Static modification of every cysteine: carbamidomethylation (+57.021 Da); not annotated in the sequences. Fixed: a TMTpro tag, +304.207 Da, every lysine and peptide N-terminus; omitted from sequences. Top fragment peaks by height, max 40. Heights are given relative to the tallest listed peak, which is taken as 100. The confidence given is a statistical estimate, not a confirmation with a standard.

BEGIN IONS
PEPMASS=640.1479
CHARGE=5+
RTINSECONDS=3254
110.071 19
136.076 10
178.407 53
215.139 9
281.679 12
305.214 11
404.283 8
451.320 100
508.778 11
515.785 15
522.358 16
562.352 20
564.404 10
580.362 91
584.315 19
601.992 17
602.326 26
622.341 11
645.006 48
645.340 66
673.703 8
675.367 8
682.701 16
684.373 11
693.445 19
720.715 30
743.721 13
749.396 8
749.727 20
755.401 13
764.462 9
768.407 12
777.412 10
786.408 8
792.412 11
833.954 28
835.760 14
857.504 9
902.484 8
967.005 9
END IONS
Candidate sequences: {"FLQAHEHLSWLHEINSQELEK": "almost certain"}
Mods: only the fixed ones
Chemical formula: C133[13C]14H224N34[15N]4O41
Calculated monoisotopic mass: 3195.6962 Da
Precursor error: +2.2 ppm
Intensity explained: 76%
Backbone bonds with an ion: 15 of 20
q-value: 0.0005
Taxon: Homo sapiens
Precursor neutral mass: 3195.703 Da
Residues whose order the peaks leave open: F1-A4, H5-E6, L8-S9
Fragment ions: [(451.320, "y1"), (580.362, "y2"), (693.445, "y3"), (764.462, "b4"), (515.785, "b6^2"), (584.315, "b7^2"), (684.373, "b9^2"), (777.412, "b10^2"), (833.954, "b11^2"), (902.484, "b12^2"), (601.992, "b12^3"), (967.005, "b13^2"), (645.006, "b13^3"), (682.701, "b14^3"), (720.715, "b15^3"), (749.727, "b16^3"), (792.412, "b17^3"), (562.352, "y2-H2O"), (281.679, "y2-H2O^2"), (675.367, "b9-H2O^2"), (768.407, "b10-H2O^2"), (110.071, "imm(H)"), (305.214, "tag ion"), (602.326, "b12^3 M+1"), (645.340, "b13^3 M+1")]

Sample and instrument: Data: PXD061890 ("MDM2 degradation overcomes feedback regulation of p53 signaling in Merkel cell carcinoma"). Organism of origin: Homo sapiens. Proteolysis: trypsin. Setup: Orbitrap Fusion Lumos, HCD.